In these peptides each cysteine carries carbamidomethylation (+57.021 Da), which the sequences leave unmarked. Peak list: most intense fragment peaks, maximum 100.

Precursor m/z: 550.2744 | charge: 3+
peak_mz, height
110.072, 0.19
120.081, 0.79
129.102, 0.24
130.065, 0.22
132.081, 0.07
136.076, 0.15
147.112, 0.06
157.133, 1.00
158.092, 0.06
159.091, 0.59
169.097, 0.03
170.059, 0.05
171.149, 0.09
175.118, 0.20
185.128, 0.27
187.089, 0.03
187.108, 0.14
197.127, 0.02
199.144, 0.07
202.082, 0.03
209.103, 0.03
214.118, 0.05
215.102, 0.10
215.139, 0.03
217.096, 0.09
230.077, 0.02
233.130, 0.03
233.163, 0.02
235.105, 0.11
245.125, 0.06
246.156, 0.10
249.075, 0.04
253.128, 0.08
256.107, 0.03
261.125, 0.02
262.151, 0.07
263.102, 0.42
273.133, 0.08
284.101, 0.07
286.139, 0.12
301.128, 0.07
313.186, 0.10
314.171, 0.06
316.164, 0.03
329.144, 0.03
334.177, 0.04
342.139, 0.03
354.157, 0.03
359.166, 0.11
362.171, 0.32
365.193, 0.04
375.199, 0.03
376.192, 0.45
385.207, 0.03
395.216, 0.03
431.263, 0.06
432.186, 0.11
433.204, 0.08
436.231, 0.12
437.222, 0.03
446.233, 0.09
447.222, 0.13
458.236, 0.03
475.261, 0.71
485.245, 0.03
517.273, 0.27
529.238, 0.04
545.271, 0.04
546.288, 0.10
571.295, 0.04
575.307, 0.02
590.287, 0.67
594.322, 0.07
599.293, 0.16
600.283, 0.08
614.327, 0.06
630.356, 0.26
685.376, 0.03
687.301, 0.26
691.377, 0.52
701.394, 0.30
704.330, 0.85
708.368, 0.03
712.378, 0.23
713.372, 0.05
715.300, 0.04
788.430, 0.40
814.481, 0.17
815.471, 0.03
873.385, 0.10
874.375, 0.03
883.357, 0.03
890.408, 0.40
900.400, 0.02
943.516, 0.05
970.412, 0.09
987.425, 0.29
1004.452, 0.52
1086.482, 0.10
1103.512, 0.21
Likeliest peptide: AIFDVVNWNDVNSR [high, 99%]
Theoretical neutral mass: 1647.8005 Da
Precursor mass error: +0.5 ppm
Intensity explained: 63%
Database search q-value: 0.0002
Source protein: Superoxide dismutase (410082, A0A7M6UW24)
Marked peaks:
* 175.118 = y1
* 262.151 = y2
* 376.192 = y3
* 475.261 = y4
* 590.287 = y5
* 704.330 = y6
* 890.408 = y7
* 1004.452 = y8
* 1103.512 = y9
* 185.128 = b2
* 447.222 = b4
* 546.288 = b5
* 158.092 = y1-NH3
* 245.125 = y2-NH3
* 359.166 = y3-NH3
* 458.236 = y4-NH3
* 687.301 = y6-NH3
* 873.385 = y7-NH3
* 987.425 = y8-NH3
* 157.133 = a2
* 171.149 = internal VV-CO
* 187.108 = internal DV-CO
* 199.144 = internal VV
* 202.082 = internal NS
* 214.118 = internal VN
* 215.102 = internal DV
* 230.077 = internal ND
* 235.105 = internal FD-CO
* 263.102 = internal FD
* 273.133 = internal NW-CO
* 301.128 = internal NW
* 313.186 = internal VVN
* 314.171 = internal DVV
* 329.144 = internal NDV
* 362.171 = internal FDV
* 120.081 = Imm-F
* 159.091 = Imm-W
Probable co-eluting peptide: NLHAYLFPPYGNIK, 3+, precursor 549.63. Ions: y1 147.112, b3 365.193, y4 431.263, b4 436.231, y5 594.322, b5 599.293, y6 691.377, b6 712.378, y7 788.430

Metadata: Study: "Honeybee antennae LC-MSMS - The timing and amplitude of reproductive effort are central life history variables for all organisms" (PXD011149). Taxonomy: Apis mellifera. The proteins had been digested by trypsin. Measured on Q Exactive.